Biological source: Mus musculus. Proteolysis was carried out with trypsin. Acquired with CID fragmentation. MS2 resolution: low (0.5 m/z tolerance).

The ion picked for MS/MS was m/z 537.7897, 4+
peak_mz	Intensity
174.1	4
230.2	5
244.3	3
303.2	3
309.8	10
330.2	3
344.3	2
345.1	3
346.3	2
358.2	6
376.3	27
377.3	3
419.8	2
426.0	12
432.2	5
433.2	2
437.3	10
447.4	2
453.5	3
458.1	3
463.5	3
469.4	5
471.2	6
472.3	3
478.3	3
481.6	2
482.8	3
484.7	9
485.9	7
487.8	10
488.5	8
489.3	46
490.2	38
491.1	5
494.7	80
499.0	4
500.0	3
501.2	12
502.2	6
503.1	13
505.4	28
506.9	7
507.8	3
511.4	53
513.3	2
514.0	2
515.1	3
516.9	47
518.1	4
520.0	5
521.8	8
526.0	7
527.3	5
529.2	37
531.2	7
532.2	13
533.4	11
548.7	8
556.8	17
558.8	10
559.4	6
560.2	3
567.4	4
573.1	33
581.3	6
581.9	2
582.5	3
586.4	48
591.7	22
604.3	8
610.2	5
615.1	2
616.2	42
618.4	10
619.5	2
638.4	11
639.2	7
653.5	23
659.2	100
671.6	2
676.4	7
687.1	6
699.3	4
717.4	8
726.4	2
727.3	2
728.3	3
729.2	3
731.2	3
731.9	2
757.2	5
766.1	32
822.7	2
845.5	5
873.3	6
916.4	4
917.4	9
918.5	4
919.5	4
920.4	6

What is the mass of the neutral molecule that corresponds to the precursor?
2147.130 Da, obtained as 4 × (m/z − 1.00728).

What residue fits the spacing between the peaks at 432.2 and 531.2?
It works out to 99.0, which fits valine (V) (residue mass 99.1).

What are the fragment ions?
376.3 [y1]; 505.4 [y2]; 618.4 [y3]; 309.8 [y3(2+)]; 516.9 [y5(2+)]; 638.4 [y7(2+)]; 426.0 [y7(3+)]; 573.1 [y11(3+)]; 616.2 [y12(3+)]; 659.2 [y13(3+)]; 174.1 [b1]; 303.2 [b2]; 432.2 [b3]; 531.2 [b4]; 437.3 [b7(2+)]; 558.8 [b9(2+)]; 766.1 [b11(2+)]; 548.7 [b12(3+)]; 591.7 [b13(3+)]; 377.3 [y1+i]; 619.5 [y3+i]

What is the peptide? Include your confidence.
[Acetyl]-MEEVRGENEGK[TMT6plex]LEK[TMT6plex] [high, 99%]

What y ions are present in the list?
y1, y2, y3, y5, y7, y11, y12 and y13.

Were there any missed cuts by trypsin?
The peptide has 2, after R5 and K11.

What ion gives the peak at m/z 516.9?
Peak m/z 516.9 -> y5(2+): the last 5 residues (GKLEK), charge 2+.

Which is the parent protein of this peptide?
Transcription elongation factor A protein-like 3 (Tceal3, Q8R0A5), residues 1 to 14; number of other genes with the same peptide: 1.